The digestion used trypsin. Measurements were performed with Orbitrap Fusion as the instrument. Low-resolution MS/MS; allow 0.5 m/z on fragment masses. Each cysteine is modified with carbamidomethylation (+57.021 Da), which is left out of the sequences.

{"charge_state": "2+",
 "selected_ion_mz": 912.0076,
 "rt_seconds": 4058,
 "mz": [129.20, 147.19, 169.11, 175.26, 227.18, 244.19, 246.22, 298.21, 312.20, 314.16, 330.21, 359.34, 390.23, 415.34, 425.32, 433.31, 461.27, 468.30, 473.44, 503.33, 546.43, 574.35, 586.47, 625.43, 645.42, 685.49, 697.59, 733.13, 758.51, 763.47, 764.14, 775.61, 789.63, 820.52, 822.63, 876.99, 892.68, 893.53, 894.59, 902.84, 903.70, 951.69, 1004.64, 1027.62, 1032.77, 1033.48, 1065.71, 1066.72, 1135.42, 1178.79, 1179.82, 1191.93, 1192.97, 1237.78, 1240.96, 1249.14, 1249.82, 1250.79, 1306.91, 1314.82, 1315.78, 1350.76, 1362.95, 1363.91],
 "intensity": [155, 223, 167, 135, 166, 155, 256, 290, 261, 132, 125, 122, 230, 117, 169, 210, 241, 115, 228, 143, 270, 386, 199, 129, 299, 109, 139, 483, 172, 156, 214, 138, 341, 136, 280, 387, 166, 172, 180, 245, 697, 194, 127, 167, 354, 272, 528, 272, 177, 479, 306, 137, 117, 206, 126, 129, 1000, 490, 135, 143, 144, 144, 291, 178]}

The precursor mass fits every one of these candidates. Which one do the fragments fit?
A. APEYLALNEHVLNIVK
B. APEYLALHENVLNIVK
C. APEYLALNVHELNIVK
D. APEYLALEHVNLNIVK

The answer is A.

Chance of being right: 0.99
Marked peaks: 1249.82 y(11), 1065.71 y(9), 1250.79 y(11) M+1, 733.13 b(13)++, 1178.79 y(10), 876.99 y(15)++, 574.35 b(5), 789.63 b(14)++, 1179.82 y(10) M+1, 645.42 b(6), 1362.95 y(12), 298.21 b(3), 822.63 y(7), 1066.72 y(9) M+1, 546.43 a(5), 246.22 y(2), 461.27 b(4), 473.44 y(4), 147.19 y(1), 433.31 a(4), 1237.78 b(11), 586.47 y(5), 951.69 y(8), 1363.91 y(12) M+1, 758.51 b(7), 169.11 b(2), 763.47 y(13)++, 129.20 y(1)-H2O, 1350.76 b(12), 625.43 y(11)++, 359.34 y(3), 685.49 y(6)